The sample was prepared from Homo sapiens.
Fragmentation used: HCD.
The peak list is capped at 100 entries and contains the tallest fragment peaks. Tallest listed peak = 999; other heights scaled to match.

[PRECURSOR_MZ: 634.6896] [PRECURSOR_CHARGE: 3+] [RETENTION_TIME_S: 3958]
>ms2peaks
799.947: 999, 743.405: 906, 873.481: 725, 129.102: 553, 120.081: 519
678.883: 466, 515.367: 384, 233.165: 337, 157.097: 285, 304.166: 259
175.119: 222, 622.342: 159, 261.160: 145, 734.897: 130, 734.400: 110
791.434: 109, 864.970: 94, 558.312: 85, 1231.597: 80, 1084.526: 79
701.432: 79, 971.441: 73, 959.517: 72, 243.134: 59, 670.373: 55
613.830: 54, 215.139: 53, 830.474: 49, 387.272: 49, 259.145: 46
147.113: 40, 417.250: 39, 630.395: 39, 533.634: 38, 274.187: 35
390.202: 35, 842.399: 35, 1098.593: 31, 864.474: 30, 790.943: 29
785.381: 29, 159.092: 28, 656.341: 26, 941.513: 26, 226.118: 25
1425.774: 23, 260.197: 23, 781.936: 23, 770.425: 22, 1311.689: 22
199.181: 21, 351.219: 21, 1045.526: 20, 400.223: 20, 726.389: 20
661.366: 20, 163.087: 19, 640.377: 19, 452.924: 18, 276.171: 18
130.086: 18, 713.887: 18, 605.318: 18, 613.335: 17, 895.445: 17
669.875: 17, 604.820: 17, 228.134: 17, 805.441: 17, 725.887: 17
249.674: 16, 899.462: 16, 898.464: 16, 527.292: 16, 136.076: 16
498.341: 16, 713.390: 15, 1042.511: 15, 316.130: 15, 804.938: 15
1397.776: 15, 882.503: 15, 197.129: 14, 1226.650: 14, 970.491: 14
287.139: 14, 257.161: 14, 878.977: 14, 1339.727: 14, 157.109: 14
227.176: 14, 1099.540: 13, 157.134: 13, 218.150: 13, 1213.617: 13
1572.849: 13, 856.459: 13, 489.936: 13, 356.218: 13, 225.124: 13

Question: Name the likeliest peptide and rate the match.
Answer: [+43.0058]-LFIELQREEADKLVR
P(correct): 0.99
Other possibilities: none in contention

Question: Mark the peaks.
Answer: [(120.08, "immonium F"), (129.10, "a1"), (157.10, "b1"), (157.11, "y1-H2O"), (175.12, "y1"), (215.14, "internal-IE-CO"), (225.12, "internal-IE-H2O"), (233.17, "internal-FI-CO"), (243.13, "internal-IE"), (249.67, "y4-NH3++"), (257.16, "y2-NH3"), (261.16, "internal-FI"), (274.19, "y2"), (276.17, "a2"), (304.17, "b2"), (351.22, "y6++"), (356.22, "internal-IEL"), (387.27, "y3"), (390.20, "internal-FIE"), (417.25, "b3"), (498.34, "y4-NH3"), (515.37, "y4"), (527.29, "internal-ELQR"), (533.63, "y13+++"), (558.31, "y9++"), (613.34, "y10-H2O++"), (613.83, "y10-NH3++"), (622.34, "y10++"), (630.40, "y5"), (669.88, "y11-H2O++"), (670.37, "y11-NH3++"), (678.88, "y11++"), (701.43, "y6"), (734.40, "y12-H2O++"), (734.90, "y12-NH3++"), (743.41, "y12++"), (790.94, "y13-H2O++"), (791.43, "y13-NH3++"), (799.95, "y13++"), (830.47, "y7"), (864.47, "b14++"), (864.97, "y14-NH3++"), (873.48, "y14++"), (941.51, "y8-H2O"), (959.52, "y8"), (1098.59, "y9-NH3"), (1226.65, "y10-NH3"), (1339.73, "y11-NH3")]